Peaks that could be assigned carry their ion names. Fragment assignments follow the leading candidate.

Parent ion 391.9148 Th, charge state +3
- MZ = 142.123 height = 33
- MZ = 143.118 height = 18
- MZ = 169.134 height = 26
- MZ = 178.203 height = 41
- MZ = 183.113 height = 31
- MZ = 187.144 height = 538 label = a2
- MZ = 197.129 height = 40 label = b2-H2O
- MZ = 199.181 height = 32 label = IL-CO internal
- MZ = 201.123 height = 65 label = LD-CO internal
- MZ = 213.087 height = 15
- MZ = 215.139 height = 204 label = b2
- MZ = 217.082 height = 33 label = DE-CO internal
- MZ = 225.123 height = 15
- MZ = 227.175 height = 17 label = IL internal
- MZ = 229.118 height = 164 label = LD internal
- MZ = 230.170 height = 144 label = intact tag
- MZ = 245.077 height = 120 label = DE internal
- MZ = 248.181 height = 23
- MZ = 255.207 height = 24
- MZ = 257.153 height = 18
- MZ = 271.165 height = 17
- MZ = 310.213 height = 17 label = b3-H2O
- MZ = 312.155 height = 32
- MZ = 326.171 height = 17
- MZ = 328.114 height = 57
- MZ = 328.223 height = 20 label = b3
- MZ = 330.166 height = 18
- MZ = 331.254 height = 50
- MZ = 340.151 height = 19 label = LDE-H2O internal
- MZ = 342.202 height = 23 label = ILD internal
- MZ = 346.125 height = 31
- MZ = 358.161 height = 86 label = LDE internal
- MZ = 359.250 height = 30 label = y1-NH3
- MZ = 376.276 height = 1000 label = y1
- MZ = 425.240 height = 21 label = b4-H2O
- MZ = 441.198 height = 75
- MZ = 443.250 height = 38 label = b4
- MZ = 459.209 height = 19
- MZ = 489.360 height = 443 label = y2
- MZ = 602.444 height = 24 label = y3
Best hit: TILDELLK[TMT6plex]
Match confidence: very high
Molecular formula: C51[13C]4H97N10[15N]O16; Calculated monoisotopic mass: 1172.7219 Da; Intensity explained: 85%; Protein match: UDP-glucuronosyltransferase (Ugt2b34, Q8K154); Location: 43-50; Taxon: Mus musculus; Neutral mass: 1172.723 Da

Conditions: Biological source: Mus musculus. Conditions of this sample: run type: fraction series; material: liver; genotype: Hlcs floxed; time: 24 h fasted; tmt mix: eGFP-injected control and iCre-injected Hlcs liver knockout; fraction: 1. Digested with trypsin. Fragmentation was carried out by HCD, with Orbitrap Fusion Lumos as the instrument.